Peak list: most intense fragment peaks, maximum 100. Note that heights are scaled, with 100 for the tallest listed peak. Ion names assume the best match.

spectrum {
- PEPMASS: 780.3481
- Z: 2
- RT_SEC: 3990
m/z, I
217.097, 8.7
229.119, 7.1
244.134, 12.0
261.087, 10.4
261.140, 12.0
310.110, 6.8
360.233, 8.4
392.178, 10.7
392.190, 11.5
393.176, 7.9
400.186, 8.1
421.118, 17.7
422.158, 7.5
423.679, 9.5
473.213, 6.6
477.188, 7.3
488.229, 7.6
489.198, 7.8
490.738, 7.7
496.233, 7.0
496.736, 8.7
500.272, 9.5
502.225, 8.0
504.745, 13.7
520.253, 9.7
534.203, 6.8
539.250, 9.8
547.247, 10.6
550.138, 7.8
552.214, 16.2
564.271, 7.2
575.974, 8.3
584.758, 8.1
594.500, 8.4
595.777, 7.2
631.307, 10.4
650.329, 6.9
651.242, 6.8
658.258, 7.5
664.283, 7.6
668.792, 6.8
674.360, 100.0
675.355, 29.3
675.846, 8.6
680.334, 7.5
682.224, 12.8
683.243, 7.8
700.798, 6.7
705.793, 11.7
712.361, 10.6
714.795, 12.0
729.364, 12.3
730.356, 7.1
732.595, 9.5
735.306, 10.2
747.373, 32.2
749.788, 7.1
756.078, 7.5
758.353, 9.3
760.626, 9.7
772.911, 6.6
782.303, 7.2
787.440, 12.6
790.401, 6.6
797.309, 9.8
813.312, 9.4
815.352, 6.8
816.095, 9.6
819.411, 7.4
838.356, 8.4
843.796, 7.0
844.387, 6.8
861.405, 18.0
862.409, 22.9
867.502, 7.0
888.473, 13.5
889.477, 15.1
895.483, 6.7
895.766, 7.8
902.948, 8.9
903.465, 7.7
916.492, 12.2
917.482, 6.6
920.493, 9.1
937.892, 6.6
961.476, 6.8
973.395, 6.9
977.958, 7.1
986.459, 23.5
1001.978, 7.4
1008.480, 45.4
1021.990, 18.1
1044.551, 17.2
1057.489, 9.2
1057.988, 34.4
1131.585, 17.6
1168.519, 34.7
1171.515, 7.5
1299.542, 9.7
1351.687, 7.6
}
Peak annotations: [(261.14, "y2 +EL"), (392.19, "y3 +M"), (552.21, "y4 +C(+57.02)"), (813.31, "y6 +NF"), (1171.52, "y10"), (547.25, "b5"), (747.37, "b7 +SI"), (861.41, "b8 +N"), (1008.48, "b9 +F"), (504.75, "b9^2"), (1168.52, "b10 +C(+57.02)"), (584.76, "b10^2"), (1299.54, "b11 +M"), (714.80, "b12^2 +E"), (534.20, "y4-H2O"), (729.36, "b7-H2O"), (730.36, "b7-NH3"), (844.39, "b8-NH3"), (496.23, "b9-NH3^2"), (705.79, "b12-H2O^2"), (421.12, "int. C(+57.02)ME"), (496.74, "b9-NH3^2 M+1")]
Peptide: KMEGTSINFC(+57.02)MEL (almost certain, 99%)
Modifications: carbamidomethylation on C10; Elemental formula: C65H106N16O22S3; Error: -0.8 ppm; Intensity explained: 27%; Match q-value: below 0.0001; Stretches of unproven order: K1-E3, G4-T5, S6-I7

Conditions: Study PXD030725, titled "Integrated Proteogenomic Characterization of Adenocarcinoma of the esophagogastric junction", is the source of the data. Organism of origin: Homo sapiens. Sample conditions: material: esophagogastric junction tissue. The enzyme used for digestion was trypsin. Data were collected on autoflex.